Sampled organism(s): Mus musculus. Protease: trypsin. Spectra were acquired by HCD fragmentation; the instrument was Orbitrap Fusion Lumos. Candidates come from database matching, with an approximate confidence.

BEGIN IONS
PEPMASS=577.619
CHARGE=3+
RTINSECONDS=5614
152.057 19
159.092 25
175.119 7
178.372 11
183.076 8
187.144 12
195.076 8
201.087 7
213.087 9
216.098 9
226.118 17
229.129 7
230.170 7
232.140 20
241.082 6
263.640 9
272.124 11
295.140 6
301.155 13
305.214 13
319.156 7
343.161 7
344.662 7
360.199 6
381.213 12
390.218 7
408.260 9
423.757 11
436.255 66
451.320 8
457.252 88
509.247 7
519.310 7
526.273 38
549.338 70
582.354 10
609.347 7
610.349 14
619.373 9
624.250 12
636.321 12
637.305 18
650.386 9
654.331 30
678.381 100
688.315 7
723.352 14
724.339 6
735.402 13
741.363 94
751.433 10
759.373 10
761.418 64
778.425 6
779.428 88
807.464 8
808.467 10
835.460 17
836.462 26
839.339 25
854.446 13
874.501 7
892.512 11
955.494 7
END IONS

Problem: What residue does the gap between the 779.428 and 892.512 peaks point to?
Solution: Gap: 113.084 | Match: leucine or isoleucine (L/I) | Residue mass: 113.084

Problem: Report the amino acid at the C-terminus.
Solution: Arginine (R)

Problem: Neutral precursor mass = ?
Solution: 1729.835 Da = 3 × (m/z − 1.00728).

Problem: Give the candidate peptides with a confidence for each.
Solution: (tmtpro)-MLETLSQS(ph)PQGR (confidence 0.99)

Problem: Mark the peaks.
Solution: y1 at 175.119, internal SQ at 216.098, internal PQ at 226.118, y4^2 at 229.129, y2 at 232.140, y5-H3PO4^2 at 263.640, whole tag at 305.214, y3 at 360.199, a1 at 408.260, b1 at 436.255, y4 at 457.252, y5-H3PO4 at 526.273, b2 at 549.338, y5 at 624.250, a3 at 650.386, y6-H3PO4 at 654.331, b3 at 678.381, y7-H3PO4 at 741.363, a4 at 751.433, b4-H2O at 761.418, b4 at 779.428, y7 at 839.339, y8-H3PO4 at 854.446, b5-H2O at 874.501, b5 at 892.512, y9-H3PO4 at 955.494

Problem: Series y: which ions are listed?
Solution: y1, y2, y3, y4, y5 and y7.

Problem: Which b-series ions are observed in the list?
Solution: b1, b2, b3, b4 and b5.

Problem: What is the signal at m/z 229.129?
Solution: The signal at m/z 229.129 corresponds to y4^2, namely the last 4 residues (PQGR), charge 2+.

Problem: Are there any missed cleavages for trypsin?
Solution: Zero missed sites.